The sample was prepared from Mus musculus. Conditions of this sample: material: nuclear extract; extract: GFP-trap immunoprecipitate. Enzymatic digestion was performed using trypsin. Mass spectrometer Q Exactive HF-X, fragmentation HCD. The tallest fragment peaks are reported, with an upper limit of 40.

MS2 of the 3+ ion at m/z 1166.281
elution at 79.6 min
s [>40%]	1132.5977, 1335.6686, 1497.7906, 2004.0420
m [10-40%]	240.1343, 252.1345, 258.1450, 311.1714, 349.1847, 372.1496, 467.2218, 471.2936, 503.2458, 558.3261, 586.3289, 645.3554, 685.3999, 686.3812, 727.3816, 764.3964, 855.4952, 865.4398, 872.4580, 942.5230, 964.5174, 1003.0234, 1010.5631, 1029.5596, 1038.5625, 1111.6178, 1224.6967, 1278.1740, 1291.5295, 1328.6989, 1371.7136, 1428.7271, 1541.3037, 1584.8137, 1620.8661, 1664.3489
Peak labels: 471.2936: y4, 558.3261: y5 +S, 645.3554: y6 +S, 855.4952: y8 +PL, 942.5230: y9 +S, 1029.5596: y10 +S, 1371.7136: y14, 1428.7271: y15 +G, 1328.6989: y27 2+, 1497.7906: y30 2+ +PLQ, 1541.3037: y31 2+ +S, 1584.8137: y32 2+ +S, 258.1450: b3 +GIS, 503.2458: b6 +ASS, 1278.1740: b27 2+, 240.1343: b3-H2O, 311.1714: b4-H2O
Suggested sequence: GISASSPLQTSIVRPAGLADFGPSSASSPLSSPLNK
Certainty: 0.90
Chemical formula: C152H250N42O52; Matched intensity: 45%; Cleavages seen: 13 of 35; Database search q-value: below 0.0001; Protein's organism: Mus musculus; Residues whose order the peaks leave open: G1-S3, P7-Q9, T10-F21, P23-A26, P29-L30, P33-K36